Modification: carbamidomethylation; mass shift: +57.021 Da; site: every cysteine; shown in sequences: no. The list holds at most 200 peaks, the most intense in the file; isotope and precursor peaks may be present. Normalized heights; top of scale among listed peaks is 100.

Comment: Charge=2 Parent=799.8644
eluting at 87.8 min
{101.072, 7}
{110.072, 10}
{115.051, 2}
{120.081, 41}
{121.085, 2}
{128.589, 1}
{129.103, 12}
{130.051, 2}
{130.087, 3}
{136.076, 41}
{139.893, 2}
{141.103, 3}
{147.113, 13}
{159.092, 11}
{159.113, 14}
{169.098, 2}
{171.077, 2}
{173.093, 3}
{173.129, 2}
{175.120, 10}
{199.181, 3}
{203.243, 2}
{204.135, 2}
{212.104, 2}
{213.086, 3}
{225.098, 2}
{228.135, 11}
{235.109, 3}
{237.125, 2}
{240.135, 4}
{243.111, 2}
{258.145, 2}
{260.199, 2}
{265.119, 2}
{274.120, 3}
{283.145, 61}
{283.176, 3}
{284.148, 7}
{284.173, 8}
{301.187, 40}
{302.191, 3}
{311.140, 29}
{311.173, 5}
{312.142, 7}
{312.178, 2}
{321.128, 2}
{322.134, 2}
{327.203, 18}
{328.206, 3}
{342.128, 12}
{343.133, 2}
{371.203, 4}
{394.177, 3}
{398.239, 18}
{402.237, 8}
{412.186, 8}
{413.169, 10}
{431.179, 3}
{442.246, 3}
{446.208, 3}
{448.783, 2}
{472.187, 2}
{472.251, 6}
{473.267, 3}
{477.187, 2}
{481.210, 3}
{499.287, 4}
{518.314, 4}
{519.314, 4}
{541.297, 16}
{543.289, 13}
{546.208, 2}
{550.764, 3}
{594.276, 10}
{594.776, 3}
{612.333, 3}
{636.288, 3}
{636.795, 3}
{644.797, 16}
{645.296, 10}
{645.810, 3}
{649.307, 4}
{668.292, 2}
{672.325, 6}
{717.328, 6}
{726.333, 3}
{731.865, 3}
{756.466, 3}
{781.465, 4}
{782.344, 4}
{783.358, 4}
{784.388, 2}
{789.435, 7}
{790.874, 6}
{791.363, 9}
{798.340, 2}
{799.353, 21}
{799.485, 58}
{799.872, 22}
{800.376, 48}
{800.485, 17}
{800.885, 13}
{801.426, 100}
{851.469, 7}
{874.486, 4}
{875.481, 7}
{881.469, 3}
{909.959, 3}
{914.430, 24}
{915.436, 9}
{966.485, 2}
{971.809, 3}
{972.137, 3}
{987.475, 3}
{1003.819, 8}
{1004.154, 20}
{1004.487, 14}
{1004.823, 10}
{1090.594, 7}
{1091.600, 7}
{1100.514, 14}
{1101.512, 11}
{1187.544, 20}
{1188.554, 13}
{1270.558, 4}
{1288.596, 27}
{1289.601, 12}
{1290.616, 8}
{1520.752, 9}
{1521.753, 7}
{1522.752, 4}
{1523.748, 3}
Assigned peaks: imm(Q) (101.07); imm(H) (110.07); imm(F) (120.08); imm(F) M+1 (121.09); y1-H2O (129.10); y1-NH3 (130.09); imm(Y) (136.08); y1 (147.11); imm(W) (159.09); int(AT) (173.09); int(SH) (225.10); int(YT-CO) (237.13); int(NQ) (243.11); int(YT) (265.12); int(SW) (274.12); a2 (283.15); a2 M+1 (284.15); y2 (284.17); b2 (311.14); b2 M+1 (312.14); y3 (371.20); b3-H2O (394.18); b3 (412.19); y4 (472.25); b4-H2O (481.21); y5 (543.29); y9²⁺ (550.76); y10²⁺ (594.28); y10²⁺ M+1 (594.78); y11-NH3²⁺ (636.29); y11-NH3²⁺ M+1 (636.80); y11²⁺ (644.80); y11²⁺ M+1 (645.30); y6 (672.33); y12-H2O²⁺ (717.33); y12²⁺ (726.33); y7-NH3 (783.36); parent-NH3²⁺ (791.36); y8 (914.43); y8 M+1 (915.44); y9 (1100.51); y9 M+1 (1101.51); y10 (1187.54); y10 M+1 (1188.55); y11 (1288.60); y11 M+1 (1289.60)
Interpretation: FYTSWNQEATSHK
Assignment confidence: 0.99
Formula: C72H99N19O23; Calculated monoisotopic mass: 1597.7161 Da; Error: -1.2 ppm; Share of listed intensity explained: 42%; Backbone bonds with an ion: 11 of 12; From protein: Sacsin (SACS, Q9NZJ4); Residues: 4397-4409; Measured neutral mass: 1597.714 Da; Residues whose order the peaks leave open: N6-Q7

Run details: The sample was taken from Homo sapiens. Conditions of this sample: material: cell line; strain: TOV112D. The protease used was trypsin. Note that fragmentation was by HCD.